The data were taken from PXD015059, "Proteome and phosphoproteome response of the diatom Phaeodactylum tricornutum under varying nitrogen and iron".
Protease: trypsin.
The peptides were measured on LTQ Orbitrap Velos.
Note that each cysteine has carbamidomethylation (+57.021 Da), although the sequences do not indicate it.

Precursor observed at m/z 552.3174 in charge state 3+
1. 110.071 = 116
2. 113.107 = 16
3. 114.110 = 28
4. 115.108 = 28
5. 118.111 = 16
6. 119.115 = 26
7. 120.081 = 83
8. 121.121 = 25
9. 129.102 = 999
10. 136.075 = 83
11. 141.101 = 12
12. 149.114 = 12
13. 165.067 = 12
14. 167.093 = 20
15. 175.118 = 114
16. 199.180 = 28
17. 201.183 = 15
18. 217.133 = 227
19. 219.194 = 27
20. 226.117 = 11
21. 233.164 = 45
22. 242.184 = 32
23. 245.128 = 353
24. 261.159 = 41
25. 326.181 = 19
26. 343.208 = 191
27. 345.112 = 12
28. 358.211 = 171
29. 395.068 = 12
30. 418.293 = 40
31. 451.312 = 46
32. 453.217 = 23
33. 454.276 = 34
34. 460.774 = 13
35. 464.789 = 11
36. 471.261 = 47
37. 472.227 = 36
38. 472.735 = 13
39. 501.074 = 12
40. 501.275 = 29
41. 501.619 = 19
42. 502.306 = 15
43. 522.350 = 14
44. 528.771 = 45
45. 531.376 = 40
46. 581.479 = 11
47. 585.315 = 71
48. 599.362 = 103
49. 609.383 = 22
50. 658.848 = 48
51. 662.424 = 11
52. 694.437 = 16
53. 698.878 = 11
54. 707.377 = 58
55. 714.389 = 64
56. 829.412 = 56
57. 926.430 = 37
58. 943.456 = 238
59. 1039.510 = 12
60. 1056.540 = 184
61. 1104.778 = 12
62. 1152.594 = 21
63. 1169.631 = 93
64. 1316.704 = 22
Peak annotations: 175.12 [y1 +R] | 343.21 [y3 +PA] | 471.26 [y4 +Q] | 599.36 [y5 +K] | 714.39 [y6 +D] | 829.41 [y7 +D] | 943.46 [y8 +N] | 472.23 [y8^2+] | 1056.54 [y9 +I] | 528.77 [y9^2+] | 1169.63 [y10 +L] | 585.32 [y10^2+] | 1316.70 [y11 +F] | 658.85 [y11^2+] | 707.38 [y12^2+ +P] | 242.18 [b2 +IK] | 326.18 [y3-NH3] | 926.43 [y8-NH3] | 1039.51 [y9-NH3] | 1152.59 [y10-NH3] | 358.21 [internal PFL] | 120.08 [imm. F]
Putative IDs:
1. IKPFLINDDKQPAR - good
Molecular formula: C75H123N21O21; Theoretical neutral mass: 1653.9202 Da; Share of listed intensity explained: 41%; Order not shown by the fragments: I1-K2, P12-A13